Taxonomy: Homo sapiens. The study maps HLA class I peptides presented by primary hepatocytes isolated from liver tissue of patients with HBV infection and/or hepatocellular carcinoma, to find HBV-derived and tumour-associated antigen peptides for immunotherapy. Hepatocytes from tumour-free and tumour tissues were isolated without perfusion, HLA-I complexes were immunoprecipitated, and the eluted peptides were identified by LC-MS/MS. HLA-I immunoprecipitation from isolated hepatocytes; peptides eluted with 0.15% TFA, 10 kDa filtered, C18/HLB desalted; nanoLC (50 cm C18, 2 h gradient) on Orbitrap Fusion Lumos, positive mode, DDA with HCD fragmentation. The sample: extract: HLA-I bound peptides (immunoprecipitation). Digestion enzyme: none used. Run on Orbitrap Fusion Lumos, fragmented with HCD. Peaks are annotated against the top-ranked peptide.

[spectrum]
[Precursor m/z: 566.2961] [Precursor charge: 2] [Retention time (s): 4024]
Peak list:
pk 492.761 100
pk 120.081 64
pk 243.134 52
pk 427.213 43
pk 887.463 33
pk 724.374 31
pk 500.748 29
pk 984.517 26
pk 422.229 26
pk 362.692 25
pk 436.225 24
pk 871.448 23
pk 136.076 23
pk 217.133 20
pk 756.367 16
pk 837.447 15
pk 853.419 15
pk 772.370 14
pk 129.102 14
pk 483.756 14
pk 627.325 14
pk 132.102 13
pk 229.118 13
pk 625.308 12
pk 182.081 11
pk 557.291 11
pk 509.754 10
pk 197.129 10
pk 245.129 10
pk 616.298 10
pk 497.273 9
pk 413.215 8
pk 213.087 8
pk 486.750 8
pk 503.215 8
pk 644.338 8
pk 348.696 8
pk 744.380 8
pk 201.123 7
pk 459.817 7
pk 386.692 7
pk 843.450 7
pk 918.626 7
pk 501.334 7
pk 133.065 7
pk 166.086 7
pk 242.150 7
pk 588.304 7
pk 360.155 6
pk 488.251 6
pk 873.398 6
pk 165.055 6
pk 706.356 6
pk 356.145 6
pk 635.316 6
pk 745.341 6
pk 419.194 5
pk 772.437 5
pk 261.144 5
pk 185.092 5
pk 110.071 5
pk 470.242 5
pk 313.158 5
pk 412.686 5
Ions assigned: 132.102 y1, 261.144 y2, 497.273 y4, 644.338 y5, 772.437 y6, 887.463 y7, 984.517 y8, 492.761 y8(2+), 245.129 b2, 360.155 b3, 488.251 b4, 635.316 b5, 386.692 b6(2+), 871.448 b7, 436.225 b7(2+), 500.748 b8(2+), 243.134 y2-H2O, 483.756 y8-H2O(2+), 470.242 b4-H2O, 217.133 a2, 843.450 a7, 557.291 p-H2O(2+), 185.092 int PD-CO, 201.123 int VE-CO, 213.087 int PD, 229.118 int VE, 625.308 int PDKFH, 724.374 int PDKFHV, 110.071 imm(H), 120.081 imm(F)
Call: FPDKFHVEL
ID confidence: very high
Next best: none found
Modified residues: none
Elemental formula: C55H78N12O14
Share of listed intensity explained: 60%
Bond coverage: 8 of 8
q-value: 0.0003
Protein: Glycogen [starch] synthase, liver (GYS2, P54840)
Residues: 617-625